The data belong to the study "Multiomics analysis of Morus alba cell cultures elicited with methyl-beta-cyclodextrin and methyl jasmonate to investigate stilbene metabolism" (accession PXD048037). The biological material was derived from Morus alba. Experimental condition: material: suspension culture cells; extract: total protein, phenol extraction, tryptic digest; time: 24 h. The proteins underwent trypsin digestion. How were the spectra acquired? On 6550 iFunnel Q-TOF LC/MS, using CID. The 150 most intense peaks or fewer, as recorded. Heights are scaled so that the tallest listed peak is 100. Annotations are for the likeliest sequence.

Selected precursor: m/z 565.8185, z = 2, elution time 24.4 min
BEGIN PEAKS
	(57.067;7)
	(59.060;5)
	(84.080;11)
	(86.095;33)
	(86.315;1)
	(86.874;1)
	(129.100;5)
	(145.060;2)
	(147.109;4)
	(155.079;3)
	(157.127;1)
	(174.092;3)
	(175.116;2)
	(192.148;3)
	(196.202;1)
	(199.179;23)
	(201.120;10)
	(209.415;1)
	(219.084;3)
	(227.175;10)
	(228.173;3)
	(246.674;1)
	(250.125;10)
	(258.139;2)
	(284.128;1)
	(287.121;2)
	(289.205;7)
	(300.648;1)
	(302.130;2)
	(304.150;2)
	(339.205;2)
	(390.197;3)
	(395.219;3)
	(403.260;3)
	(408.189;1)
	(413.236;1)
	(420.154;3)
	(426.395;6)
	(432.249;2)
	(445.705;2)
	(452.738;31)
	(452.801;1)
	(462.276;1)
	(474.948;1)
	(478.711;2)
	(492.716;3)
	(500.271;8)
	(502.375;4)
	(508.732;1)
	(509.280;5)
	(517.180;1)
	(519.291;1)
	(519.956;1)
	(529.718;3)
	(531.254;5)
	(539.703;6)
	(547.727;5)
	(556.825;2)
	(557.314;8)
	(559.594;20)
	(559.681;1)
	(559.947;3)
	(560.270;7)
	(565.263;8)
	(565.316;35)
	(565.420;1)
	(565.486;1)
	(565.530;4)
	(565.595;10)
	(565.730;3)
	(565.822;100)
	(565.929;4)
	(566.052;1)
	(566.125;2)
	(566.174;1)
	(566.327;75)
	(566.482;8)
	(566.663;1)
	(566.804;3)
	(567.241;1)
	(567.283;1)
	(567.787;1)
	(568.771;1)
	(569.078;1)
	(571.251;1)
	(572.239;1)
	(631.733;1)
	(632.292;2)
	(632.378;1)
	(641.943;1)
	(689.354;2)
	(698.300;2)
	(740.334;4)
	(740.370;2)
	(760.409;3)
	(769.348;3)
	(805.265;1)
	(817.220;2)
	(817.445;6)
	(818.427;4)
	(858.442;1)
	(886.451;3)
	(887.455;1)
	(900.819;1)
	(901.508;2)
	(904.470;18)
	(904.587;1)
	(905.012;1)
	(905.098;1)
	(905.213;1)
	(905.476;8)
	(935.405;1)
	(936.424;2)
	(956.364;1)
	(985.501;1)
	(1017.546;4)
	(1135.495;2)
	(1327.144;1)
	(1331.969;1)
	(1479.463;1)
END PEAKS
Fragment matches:
  147.109 y1 +K
  403.260 y3 +QK
  760.409 y6 +ELD
  817.445 y7 +G
  904.470 y8 +S
  452.738 y8++
  1017.546 y9 +I
  509.280 y9++
  227.175 b2 +LI
  500.271 b5 +SGE
  129.100 y1-H2O
  886.451 y8-H2O
  199.179 a2
  556.825 precursor-H2O++
  557.314 precursor-NH3++
  565.822 precursor++
  145.060 internal SG
  201.120 internal IS
  84.080 Imm-K-NH3
  86.095 Imm-L/I
  887.455 y8-H2O isotope
Top candidate: LISGELDQKK, probability 90%
Mods: none; Monoisotopic mass: 1129.6343 Da; Error: -10.5 ppm; Explained intensity: 45%; Cleavages seen: 7 of 9; Source protein: Calreticulin (L484_004111, W9RAX3); Location: 118-127; Observed mass: 1129.622 Da; Order not fixed by the main ion series: L6-D7, Q8-K9